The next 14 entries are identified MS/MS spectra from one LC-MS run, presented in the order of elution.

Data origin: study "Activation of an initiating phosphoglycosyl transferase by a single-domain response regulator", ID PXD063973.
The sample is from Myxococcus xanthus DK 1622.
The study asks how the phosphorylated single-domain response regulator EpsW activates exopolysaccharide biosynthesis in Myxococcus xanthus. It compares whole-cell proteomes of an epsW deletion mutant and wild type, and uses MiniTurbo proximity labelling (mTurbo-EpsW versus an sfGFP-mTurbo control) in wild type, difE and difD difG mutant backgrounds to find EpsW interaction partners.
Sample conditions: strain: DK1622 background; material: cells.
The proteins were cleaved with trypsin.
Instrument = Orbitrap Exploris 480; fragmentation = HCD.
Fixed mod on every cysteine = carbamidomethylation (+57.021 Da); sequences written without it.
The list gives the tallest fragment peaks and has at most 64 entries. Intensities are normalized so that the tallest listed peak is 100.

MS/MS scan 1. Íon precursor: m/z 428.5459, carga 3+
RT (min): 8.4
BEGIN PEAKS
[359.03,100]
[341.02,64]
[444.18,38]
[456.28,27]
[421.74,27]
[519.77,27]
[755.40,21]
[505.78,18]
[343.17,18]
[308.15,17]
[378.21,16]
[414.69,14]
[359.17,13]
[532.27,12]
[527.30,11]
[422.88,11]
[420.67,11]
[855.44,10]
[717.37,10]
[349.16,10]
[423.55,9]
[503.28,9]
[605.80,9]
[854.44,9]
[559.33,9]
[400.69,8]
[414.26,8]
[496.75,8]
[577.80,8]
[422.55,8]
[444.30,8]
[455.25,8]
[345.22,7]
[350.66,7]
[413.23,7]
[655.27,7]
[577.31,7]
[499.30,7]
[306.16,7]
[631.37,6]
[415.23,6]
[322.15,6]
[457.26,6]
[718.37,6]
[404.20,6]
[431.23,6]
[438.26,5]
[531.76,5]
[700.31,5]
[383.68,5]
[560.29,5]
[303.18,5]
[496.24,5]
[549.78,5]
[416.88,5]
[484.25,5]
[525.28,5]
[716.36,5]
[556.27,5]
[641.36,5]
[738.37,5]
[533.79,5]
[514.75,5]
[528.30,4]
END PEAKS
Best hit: GCVRDHDVVAR
ID confidence: strong
Other possibilities: none found
Calculated mass: 1282.6201 Da | Mass error: -3.3 ppm | Protein's organism: Myxococcus xanthus
Peaks accounted for:
* 345.22 = y3
* 420.67 = b7(2+)
* 444.30 = y4
* 525.28 = y9-NH3(2+)
* 533.79 = y9(2+)
* 559.33 = y5

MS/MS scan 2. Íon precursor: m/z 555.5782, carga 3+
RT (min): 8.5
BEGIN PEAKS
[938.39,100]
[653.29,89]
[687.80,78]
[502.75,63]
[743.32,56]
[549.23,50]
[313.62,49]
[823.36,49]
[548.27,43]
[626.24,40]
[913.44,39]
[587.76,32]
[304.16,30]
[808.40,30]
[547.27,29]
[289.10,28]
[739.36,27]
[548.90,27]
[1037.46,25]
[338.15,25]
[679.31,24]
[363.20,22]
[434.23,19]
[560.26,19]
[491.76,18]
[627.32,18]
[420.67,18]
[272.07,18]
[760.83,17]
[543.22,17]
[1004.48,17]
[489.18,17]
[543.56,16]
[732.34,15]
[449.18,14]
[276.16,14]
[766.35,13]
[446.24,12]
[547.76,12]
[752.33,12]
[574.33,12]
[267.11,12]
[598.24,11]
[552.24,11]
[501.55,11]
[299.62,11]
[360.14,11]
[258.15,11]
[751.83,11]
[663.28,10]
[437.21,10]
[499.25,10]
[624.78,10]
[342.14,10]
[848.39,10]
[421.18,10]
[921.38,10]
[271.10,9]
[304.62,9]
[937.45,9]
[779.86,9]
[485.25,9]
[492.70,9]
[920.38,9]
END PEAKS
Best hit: SGGSAGEDPDSMKSPSR
ID confidence: very strong
Other possibilities: none found
Calculated mass: 1663.7108 Da | Mass error: +1.2 ppm | Protein's organism: Myxococcus xanthus
Peaks accounted for:
* 271.10 = b4-H2O
* 342.14 = b5-H2O
* 446.24 = y4
* 502.75 = y9(2+)
* 560.26 = y10(2+)
* 574.33 = y5
* 624.78 = y11(2+)
* 653.29 = y12(2+)
* 732.34 = y14(2+)
* 751.83 = y15-H2O(2+)
* 752.33 = y15-NH3(2+)
* 760.83 = y15(2+)
* 1004.48 = y9
Apparently also in the isolation window: CQAEHVDGSMNASEK, 3+, precursor 554.90. Ions: y2 276.16, b2 289.10, y4 434.23, b4 489.18, y5 548.27, b5 626.24, y6 679.31, y7 766.35, y8 823.36, y9 938.39, y10 1037.46

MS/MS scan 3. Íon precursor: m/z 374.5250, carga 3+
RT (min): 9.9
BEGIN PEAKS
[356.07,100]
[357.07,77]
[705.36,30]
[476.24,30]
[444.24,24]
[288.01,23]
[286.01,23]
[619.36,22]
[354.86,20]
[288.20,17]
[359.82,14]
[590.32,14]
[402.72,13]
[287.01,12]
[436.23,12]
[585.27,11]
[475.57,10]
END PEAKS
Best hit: GIM(ox)VDSEARK
ID confidence: strong
Other possibilities: none found
Calculated mass: 1120.5547 Da | Mass error: -1.3 ppm | Protein's organism: Myxococcus xanthus
Peaks accounted for:
* 402.72 = y7(2+)
* 476.24 = y8(2+)
* 590.32 = y5
* 705.36 = y6

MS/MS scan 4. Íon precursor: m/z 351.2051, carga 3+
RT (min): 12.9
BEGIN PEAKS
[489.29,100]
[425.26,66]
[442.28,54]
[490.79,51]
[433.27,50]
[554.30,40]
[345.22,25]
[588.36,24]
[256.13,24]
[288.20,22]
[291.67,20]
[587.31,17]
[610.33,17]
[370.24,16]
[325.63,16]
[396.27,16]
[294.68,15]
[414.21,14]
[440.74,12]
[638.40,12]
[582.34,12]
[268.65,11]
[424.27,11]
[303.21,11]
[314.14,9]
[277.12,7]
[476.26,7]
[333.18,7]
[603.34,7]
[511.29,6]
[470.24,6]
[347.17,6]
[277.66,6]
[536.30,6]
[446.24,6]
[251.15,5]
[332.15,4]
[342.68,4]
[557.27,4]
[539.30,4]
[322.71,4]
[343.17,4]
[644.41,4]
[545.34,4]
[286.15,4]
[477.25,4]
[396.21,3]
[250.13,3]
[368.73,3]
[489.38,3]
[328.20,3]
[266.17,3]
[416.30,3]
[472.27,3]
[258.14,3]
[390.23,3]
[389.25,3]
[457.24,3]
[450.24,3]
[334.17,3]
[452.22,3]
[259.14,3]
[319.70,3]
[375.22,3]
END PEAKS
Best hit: ADARPVPLGR
ID confidence: very strong
Other possibilities: none found
Calculated mass: 1050.5934 Da | Mass error: +0.0 ppm | Protein's organism: Myxococcus xanthus
Peaks accounted for:
* 256.13 = b5(2+)
* 319.70 = y6(2+)
* 328.20 = y3-NH3
* 343.17 = int. DAR
* 345.22 = y3
* 389.25 = y7-NH3(2+)
* 414.21 = b4
* 424.27 = y4-H2O
* 433.27 = y8(2+)
* 442.28 = y4
* 490.79 = y9(2+)
* 582.34 = a6
* 610.33 = b6
* 638.40 = y6

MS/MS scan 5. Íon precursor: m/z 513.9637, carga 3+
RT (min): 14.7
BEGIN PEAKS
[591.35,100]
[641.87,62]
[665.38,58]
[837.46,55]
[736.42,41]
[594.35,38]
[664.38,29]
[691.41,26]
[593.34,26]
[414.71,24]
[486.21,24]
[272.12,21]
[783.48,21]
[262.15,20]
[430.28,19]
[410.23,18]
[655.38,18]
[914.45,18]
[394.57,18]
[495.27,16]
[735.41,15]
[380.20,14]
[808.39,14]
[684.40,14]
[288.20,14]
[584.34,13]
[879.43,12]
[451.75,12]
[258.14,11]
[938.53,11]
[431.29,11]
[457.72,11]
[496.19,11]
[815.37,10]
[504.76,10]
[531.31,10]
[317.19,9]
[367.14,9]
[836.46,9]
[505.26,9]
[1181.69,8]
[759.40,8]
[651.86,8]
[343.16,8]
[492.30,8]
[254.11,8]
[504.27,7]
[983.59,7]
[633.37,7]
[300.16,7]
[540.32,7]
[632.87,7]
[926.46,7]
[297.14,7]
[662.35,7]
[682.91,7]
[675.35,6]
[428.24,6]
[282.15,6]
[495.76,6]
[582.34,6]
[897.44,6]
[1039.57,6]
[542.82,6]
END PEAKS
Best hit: SAVTPTTVKAPTAAPK
ID confidence: very strong
Other possibilities: none found
Calculated mass: 1538.8668 Da | Mass error: +1.6 ppm | Protein's organism: Myxococcus xanthus
Peaks accounted for:
* 258.14 = b3
* 492.30 = y10(2+)
* 542.82 = y11(2+)
* 582.34 = y12-H2O(2+)
* 584.34 = y6
* 591.35 = y12(2+)
* 632.87 = y13-H2O(2+)
* 633.37 = y13-NH3(2+)
* 641.87 = y13(2+)
* 655.38 = y7
* 691.41 = y14(2+)
* 783.48 = y8
* 938.53 = b10-H2O
* 983.59 = y10
* 1181.69 = y12

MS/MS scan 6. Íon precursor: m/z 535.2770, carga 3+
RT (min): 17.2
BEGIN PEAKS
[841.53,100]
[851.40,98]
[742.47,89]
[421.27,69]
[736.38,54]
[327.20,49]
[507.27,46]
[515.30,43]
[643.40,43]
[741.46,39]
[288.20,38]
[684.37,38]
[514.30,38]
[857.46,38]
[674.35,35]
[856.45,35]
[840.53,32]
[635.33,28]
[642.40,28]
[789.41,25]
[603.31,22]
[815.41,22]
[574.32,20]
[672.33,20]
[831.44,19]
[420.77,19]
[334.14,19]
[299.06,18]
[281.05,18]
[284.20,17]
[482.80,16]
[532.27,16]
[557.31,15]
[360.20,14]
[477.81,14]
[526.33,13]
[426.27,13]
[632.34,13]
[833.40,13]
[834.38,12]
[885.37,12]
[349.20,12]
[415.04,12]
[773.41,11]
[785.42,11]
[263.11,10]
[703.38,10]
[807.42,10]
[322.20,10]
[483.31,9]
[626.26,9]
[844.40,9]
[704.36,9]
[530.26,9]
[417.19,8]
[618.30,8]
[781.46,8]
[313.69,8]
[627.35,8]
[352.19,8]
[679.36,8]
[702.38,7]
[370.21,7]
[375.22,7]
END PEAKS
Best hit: LRIEDGMSQAQVEK
ID confidence: strong
Other possibilities: none found
Calculated mass: 1602.8036 Da | Mass error: +3.5 ppm | Protein's organism: Myxococcus xanthus
Peaks accounted for:
* 375.22 = y3
* 574.32 = y5
* 627.35 = b5
* 684.37 = b6
* 702.38 = y6
* 789.41 = y7
* 815.41 = b7
Apparently also in the isolation window: NIVVKPELR, 2+, precursor 534.33. Ions: y2 288.20, b3 327.20, b4 426.27, y4 514.30, y5 642.40, y6 741.46, y7 840.53

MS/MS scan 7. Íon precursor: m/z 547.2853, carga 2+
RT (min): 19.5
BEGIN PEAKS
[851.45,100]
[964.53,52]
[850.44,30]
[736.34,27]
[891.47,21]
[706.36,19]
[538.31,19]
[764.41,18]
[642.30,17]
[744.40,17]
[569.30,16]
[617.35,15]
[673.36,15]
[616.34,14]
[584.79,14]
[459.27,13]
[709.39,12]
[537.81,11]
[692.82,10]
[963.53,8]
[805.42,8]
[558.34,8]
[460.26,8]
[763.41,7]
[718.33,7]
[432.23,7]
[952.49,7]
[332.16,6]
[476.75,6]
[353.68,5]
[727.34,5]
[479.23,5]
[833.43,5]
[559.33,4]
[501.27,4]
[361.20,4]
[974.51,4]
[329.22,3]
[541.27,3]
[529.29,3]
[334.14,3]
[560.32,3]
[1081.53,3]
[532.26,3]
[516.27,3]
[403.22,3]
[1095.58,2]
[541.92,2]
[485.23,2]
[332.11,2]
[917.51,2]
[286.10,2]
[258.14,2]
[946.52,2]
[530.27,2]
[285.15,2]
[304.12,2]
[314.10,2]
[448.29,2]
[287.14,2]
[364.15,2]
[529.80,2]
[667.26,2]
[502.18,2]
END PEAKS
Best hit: TTFADVGAGVR
ID confidence: strong
Other possibilities: none found
Calculated mass: 1092.5564 Da | Mass error: -0.3 ppm
Peaks accounted for:
* 332.16 = b3-H2O
* 459.27 = y5
* 558.34 = y6
* 673.36 = y7
* 744.40 = y8
* 891.47 = y9
* 974.51 = y10-H2O
Apparently also in the isolation window: KLSFGVGVER, 2+, precursor 546.31. Ions: b3 329.22, y4 460.26, y6 616.34, y7 763.41, y8 850.44, b9 917.51, y9 963.53

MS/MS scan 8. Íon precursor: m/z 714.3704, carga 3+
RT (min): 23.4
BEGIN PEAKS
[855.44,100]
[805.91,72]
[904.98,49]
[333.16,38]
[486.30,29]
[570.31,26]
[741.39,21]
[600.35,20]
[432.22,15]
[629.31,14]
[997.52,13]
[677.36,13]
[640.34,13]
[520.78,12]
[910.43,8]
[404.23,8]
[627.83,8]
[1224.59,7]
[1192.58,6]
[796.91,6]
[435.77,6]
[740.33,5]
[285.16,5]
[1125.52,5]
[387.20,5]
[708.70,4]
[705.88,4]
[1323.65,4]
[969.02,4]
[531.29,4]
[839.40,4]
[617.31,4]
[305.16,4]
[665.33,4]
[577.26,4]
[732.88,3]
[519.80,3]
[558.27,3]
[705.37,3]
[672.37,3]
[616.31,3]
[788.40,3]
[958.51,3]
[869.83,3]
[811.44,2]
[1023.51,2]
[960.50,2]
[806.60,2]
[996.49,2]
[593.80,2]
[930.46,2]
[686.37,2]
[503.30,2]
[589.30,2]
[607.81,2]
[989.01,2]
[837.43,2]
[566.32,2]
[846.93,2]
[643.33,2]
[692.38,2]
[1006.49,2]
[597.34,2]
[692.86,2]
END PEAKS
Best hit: FGQVVEQVDVPRDADTPIR
ID confidence: very strong
Other possibilities: none found
Calculated mass: 2140.0913 Da | Mass error: -0.9 ppm | Protein's organism: Myxococcus xanthus
Peaks accounted for:
* 285.16 = int. GQV
* 305.16 = a3
* 333.16 = b3
* 404.23 = a4
* 432.22 = b4
* 486.30 = y4
* 503.30 = a5
* 520.78 = y9(2+)
* 531.29 = b5
* 570.31 = y10(2+)
* 627.83 = y11(2+)
* 672.37 = y6
* 677.36 = y12(2+)
* 708.70 = p-NH3(3+)
* 732.88 = y13-NH3(2+)
* 741.39 = y13(2+)
* 788.40 = b7
* 796.91 = y14-H2O(2+)
* 805.91 = y14(2+)
* 846.93 = y15-NH3(2+)
* 855.44 = y15(2+)
* 904.98 = y16(2+)
* 960.50 = y17-NH3(2+)
* 969.02 = y17(2+)
* 989.01 = y18-NH3(2+)
* 997.52 = y18(2+)
* 1023.51 = y9-NH3

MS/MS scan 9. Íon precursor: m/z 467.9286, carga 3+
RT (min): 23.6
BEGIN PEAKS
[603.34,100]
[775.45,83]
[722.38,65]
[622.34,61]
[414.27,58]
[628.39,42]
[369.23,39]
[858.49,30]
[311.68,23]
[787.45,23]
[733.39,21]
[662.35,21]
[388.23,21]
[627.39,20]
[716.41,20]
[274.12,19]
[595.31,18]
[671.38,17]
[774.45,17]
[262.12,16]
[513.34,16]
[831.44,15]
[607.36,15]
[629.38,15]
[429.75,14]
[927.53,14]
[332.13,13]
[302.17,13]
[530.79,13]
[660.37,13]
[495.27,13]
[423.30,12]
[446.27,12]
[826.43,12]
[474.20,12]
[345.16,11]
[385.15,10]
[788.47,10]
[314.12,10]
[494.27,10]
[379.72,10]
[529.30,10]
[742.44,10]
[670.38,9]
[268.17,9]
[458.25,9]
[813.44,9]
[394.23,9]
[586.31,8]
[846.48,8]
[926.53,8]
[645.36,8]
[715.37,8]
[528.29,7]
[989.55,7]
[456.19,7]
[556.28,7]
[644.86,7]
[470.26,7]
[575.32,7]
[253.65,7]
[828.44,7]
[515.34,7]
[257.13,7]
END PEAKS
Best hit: LVEAMAALPHPPR
ID confidence: very strong
Other possibilities: none found
Calculated mass: 1400.7598 Da | Mass error: +2.9 ppm | Protein's organism: Myxococcus xanthus
Peaks accounted for:
* 253.65 = y4(2+)
* 274.12 = int. AMA
* 302.17 = y5(2+)
* 314.12 = int. EAM-H2O
* 332.13 = int. EAM
* 345.16 = int. AMAA
* 369.23 = y3
* 394.23 = y7(2+)
* 429.75 = y8(2+)
* 495.27 = y9(2+)
* 530.79 = y10(2+)
* 586.31 = y5-NH3
* 595.31 = y11(2+)
* 603.34 = y5
* 716.41 = y6
* 787.45 = y7
* 858.49 = y8
* 989.55 = y9

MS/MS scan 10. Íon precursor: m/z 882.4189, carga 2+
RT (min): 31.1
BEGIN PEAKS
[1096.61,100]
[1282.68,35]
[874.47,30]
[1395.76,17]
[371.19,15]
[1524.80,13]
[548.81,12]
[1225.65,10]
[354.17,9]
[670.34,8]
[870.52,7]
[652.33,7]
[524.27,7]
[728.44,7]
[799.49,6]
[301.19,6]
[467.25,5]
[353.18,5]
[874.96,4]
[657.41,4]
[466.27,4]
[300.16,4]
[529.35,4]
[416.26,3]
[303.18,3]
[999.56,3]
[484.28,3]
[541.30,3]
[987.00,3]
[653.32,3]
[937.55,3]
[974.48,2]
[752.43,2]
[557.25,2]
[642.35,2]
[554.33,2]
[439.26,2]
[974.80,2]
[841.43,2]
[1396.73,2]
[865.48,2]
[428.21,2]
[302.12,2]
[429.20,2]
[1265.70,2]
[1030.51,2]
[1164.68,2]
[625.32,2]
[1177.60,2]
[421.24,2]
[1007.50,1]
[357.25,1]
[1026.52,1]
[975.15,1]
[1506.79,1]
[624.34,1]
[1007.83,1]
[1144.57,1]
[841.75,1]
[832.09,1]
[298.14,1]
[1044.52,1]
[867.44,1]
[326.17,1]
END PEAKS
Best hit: WDVDAFYDPTPGVPGK
ID confidence: strong
Other possibilities: none found
Calculated mass: 1762.8203 Da | Mass error: +1.7 ppm | Protein's organism: Myxococcus xanthus
Peaks accounted for:
* 301.19 = y3
* 302.12 = b2
* 554.33 = y6
* 752.43 = y8
* 867.44 = y9
* 1030.51 = y10
* 1177.60 = y11

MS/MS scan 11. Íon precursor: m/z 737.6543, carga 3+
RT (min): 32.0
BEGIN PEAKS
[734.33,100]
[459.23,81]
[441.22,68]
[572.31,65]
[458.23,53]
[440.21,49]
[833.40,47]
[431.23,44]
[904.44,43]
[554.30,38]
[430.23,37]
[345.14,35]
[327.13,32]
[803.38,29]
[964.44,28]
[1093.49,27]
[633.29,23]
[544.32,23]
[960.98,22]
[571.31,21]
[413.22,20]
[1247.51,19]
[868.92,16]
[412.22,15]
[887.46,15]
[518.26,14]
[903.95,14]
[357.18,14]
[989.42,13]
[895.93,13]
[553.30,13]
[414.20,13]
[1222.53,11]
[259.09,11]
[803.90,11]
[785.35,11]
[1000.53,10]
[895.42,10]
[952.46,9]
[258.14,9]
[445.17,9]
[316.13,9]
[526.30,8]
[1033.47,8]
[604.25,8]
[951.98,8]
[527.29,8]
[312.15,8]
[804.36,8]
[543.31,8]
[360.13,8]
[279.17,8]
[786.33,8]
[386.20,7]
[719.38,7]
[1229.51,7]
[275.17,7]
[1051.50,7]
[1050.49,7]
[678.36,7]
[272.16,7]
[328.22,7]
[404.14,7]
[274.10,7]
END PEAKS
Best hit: TVGWCAQWEEMVTDNEQK
ID confidence: very strong
Other possibilities: none found
Calculated mass: 2209.9409 Da | Mass error: +0.1 ppm | Protein's organism: Myxococcus xanthus
Peaks accounted for:
* 258.14 = b3
* 275.17 = y2
* 360.13 = int. CAQ
* 386.20 = y3-H2O
* 404.14 = int. GWC
* 518.26 = y4
* 604.25 = b5
* 633.29 = y5
* 734.33 = y6
* 785.35 = b7-H2O
* 786.33 = b7-NH3
* 804.36 = y13(2+)
* 833.40 = y7
* 964.44 = y8
* 989.42 = b8
* 1093.49 = y9
* 1222.53 = y10
* 1229.51 = b10-H2O
* 1247.51 = b10

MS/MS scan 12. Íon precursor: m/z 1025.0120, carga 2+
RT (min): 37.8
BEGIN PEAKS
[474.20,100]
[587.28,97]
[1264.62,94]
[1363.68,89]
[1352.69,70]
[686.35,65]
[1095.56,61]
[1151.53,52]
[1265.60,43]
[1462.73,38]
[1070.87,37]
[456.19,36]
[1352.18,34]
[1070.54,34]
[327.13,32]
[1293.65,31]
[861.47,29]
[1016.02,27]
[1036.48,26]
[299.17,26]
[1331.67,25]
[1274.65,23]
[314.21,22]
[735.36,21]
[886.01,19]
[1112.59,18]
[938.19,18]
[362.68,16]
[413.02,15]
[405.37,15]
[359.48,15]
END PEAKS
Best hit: (pyro)-QQSFLVVLDSVDDTSKER
ID confidence: strong
Other possibilities: none found
Calculated mass: 2048.0062 Da | Mass error: +1.6 ppm | Protein's organism: Myxococcus xanthus
Peaks accounted for:
* 327.13 = b3
* 456.19 = b4-H2O
* 474.20 = b4
* 587.28 = b5
* 686.35 = b6
* 735.36 = y6
* 1016.02 = p-H2O(2+)
* 1036.48 = y9
* 1151.53 = y10
* 1264.62 = y11
* 1363.68 = y12
* 1462.73 = y13

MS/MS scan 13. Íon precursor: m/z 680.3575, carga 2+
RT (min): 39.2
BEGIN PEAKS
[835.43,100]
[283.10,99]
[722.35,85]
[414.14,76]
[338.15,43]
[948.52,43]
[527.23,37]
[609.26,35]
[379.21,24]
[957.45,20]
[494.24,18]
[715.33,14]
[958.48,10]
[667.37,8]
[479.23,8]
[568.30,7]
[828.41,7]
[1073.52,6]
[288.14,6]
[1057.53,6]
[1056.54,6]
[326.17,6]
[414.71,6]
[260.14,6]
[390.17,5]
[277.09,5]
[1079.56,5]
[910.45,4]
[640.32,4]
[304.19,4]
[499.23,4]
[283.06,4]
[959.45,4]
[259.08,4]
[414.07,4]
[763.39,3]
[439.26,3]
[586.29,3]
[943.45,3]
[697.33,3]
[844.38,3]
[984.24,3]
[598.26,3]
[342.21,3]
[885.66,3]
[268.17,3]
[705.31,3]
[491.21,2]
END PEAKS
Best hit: EM(ox)IPEVLEVVSV
ID confidence: strong
Other possibilities: none found
Calculated mass: 1358.7003 Da | Mass error: +0.1 ppm | Protein's organism: Myxococcus xanthus
Peaks accounted for:
* 259.08 = b2-H2O
* 277.09 = b2
* 304.19 = y3
* 326.17 = b3-CH4SO
* 390.17 = b3
* 598.26 = b5-H2O
* 697.33 = b6-H2O
* 715.33 = b6
* 828.41 = b7
* 957.45 = b8
* 1056.54 = b9

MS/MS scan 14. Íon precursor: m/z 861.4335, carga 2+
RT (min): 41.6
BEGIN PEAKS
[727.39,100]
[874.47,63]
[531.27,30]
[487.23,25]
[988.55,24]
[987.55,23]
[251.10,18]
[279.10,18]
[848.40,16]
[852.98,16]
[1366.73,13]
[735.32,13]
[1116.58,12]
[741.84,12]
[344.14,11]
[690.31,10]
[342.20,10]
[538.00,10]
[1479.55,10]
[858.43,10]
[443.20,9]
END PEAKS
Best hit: DYLDDLLFPVPMQR
ID confidence: strong
Other possibilities: none found
Calculated mass: 1720.8494 Da | Mass error: +1.7 ppm | Protein's organism: Myxococcus xanthus
Peaks accounted for:
* 251.10 = a2
* 279.10 = b2
* 344.14 = int. LDD
* 531.27 = y4
* 727.39 = y6
* 735.32 = b6
* 848.40 = b7
* 874.47 = y7
* 987.55 = y8
* 988.55 = y8 iso1